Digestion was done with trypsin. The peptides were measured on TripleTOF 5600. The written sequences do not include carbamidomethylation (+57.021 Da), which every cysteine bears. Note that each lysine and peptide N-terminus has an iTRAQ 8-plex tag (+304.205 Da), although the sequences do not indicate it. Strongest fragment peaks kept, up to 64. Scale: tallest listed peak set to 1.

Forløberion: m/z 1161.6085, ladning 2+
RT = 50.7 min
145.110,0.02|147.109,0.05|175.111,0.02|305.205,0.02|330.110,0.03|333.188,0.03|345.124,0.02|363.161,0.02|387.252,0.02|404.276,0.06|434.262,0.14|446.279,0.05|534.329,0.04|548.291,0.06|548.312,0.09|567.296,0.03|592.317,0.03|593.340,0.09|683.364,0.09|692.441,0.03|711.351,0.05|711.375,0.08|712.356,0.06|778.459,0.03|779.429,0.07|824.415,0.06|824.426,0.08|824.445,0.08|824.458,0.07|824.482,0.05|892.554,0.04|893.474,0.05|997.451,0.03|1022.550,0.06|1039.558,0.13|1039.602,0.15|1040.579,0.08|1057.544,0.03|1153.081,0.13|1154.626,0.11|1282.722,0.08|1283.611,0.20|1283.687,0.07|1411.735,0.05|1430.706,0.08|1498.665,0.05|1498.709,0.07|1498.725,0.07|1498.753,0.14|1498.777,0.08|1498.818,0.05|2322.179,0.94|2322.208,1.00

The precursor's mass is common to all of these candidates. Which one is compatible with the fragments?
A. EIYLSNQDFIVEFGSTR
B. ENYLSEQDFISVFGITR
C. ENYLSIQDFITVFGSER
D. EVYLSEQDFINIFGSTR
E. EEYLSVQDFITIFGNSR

ENYLSEQDFISVFGITR, labeled B.

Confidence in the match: very strong
Interpreted peaks:
- b1, 434.262
- y4, 446.279
- b2, 548.291
- y5, 593.340
- a3, 683.364
- b3, 711.351
- y7, 779.429
- b4, 824.445
- b5-H2O, 893.474
- y9-NH3, 1022.550
- y9, 1039.602
- prec-NH3^2, 1153.081
- y10, 1154.626
- b8, 1283.611
- y12, 1411.735
- y13, 1498.753
- prec, 2322.208